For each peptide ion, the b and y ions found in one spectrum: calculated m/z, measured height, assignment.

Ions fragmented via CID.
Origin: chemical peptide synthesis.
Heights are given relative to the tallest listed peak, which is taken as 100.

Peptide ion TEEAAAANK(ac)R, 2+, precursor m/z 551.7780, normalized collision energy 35
Mz 175.119 Int 4 <y1>
Mz 231.098 Int 27 <b2>
Mz 301.174 Int 1 <y5^2>
Mz 336.693 Int 5 <y6^2>
Mz 345.224 Int 10 <y2>
Mz 360.140 Int 16 <b3>
Mz 372.212 Int 1 <y7^2>
Mz 431.177 Int 25 <b4>
Mz 436.733 Int 17 <y8^2>
Mz 459.267 Int 60 <y3>
Mz 464.722 Int 3 <b9^2>
Mz 501.254 Int 2 <y9^2>
Mz 502.214 Int 41 <b5>
Mz 530.305 Int 96 <y4>
Mz 573.251 Int 29 <b6>
Mz 601.342 Int 100 <y5>
Mz 644.289 Int 25 <b7>
Mz 672.379 Int 56 <y6>
Mz 743.416 Int 36 <y7>
Mz 758.332 Int 4 <b8>
Mz 872.458 Int 40 <y8>
Mz 928.437 Int 5 <b9>

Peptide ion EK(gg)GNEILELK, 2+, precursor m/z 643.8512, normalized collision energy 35
Mz 260.197 Int 48 <y2>
Mz 372.188 Int 11 <b2>
Mz 389.239 Int 49 <y3>
Mz 429.209 Int 1 <b3>
Mz 502.324 Int 79 <y4>
Mz 570.798 Int 2 <b9^2>
Mz 579.330 Int 10 <y9^2>
Mz 615.408 Int 45 <y5>
Mz 672.295 Int 1 <b5>
Mz 744.450 Int 20 <y6>
Mz 785.379 Int 3 <b6>
Mz 858.493 Int 12 <y7>
Mz 898.463 Int 6 <b7>
Mz 915.515 Int 100 <y8>
Mz 1027.505 Int 10 <b8>
Mz 1140.589 Int 5 <b9>

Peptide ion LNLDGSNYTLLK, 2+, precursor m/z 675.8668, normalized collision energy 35
Mz 228.134 Int 35 <b2>
Mz 260.197 Int 7 <y2>
Mz 341.218 Int 16 <b3>
Mz 373.281 Int 7 <y3>
Mz 456.245 Int 24 <b4>
Mz 474.329 Int 16 <y4>
Mz 513.267 Int 3 <b5>
Mz 562.303 Int 27 <y10^2>
Mz 600.299 Int 3 <b6>
Mz 619.325 Int 16 <y11^2>
Mz 637.392 Int 10 <y5>
Mz 714.342 Int 2 <b7>
Mz 751.435 Int 17 <y6>
Mz 838.467 Int 15 <y7>
Mz 877.405 Int 7 <b8>
Mz 895.488 Int 79 <y8>
Mz 978.453 Int 3 <b9>
Mz 1010.515 Int 100 <y9>
Mz 1091.537 Int 6 <b10>
Mz 1123.599 Int 84 <y10>
Mz 1204.621 Int 12 <b11>
Mz 1237.642 Int 2 <y11>

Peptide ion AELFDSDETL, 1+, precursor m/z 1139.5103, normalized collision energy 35
Mz 461.239 Int 3 <b4>
Mz 564.251 Int 2 <y5>
Mz 576.266 Int 9 <b5>
Mz 663.298 Int 7 <b6>
Mz 679.278 Int 5 <y6>
Mz 778.325 Int 23 <b7>
Mz 826.346 Int 12 <y7>
Mz 907.368 Int 55 <b8>
Mz 939.431 Int 19 <y8>
Mz 1008.416 Int 100 <b9>

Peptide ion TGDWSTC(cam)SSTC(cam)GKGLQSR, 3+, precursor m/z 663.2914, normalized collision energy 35
Mz 274.103 Int 11 <b3>
Mz 373.219 Int 3 <y7^2>
Mz 390.210 Int 1 <y3>
Mz 453.235 Int 4 <y8^2>
Mz 460.183 Int 9 <b4>
Mz 503.294 Int 7 <y4>
Mz 547.215 Int 15 <b5>
Mz 560.315 Int 9 <y5>
Mz 590.791 Int 21 <y11^2>
Mz 648.262 Int 4 <b6>
Mz 670.806 Int 9 <y12^2>
Mz 688.410 Int 1 <y6>
Mz 721.330 Int 45 <y13^2>
Mz 745.432 Int 2 <y7>
Mz 764.846 Int 100 <y14^2>
Mz 808.293 Int 2 <b7>
Mz 857.885 Int 48 <y15^2>
Mz 863.862 Int 3 <b16^2>
Mz 895.325 Int 1 <b8>
Mz 907.378 Int 2 <b17^2>
Mz 915.399 Int 27 <y16^2>
Mz 943.910 Int 5 <y17^2>
Mz 982.357 Int 2 <b9>
Mz 1006.510 Int 1 <y9>
Mz 1083.405 Int 1 <b10>

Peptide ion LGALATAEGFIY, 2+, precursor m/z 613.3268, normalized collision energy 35
Mz 182.081 Int 14 <y1>
Mz 242.150 Int 3 <b3>
Mz 295.165 Int 13 <y2>
Mz 355.234 Int 4 <b4>
Mz 426.271 Int 18 <b5>
Mz 442.234 Int 3 <y3>
Mz 499.255 Int 14 <y4>
Mz 527.319 Int 10 <b6>
Mz 598.356 Int 14 <b7>
Mz 628.298 Int 8 <y5>
Mz 699.335 Int 16 <y6>
Mz 727.398 Int 14 <b8>
Mz 784.420 Int 4 <b9>
Mz 800.383 Int 30 <y7>
Mz 871.420 Int 7 <y8>
Mz 931.488 Int 31 <b10>
Mz 984.504 Int 4 <y9>
Mz 1044.572 Int 100 <b11>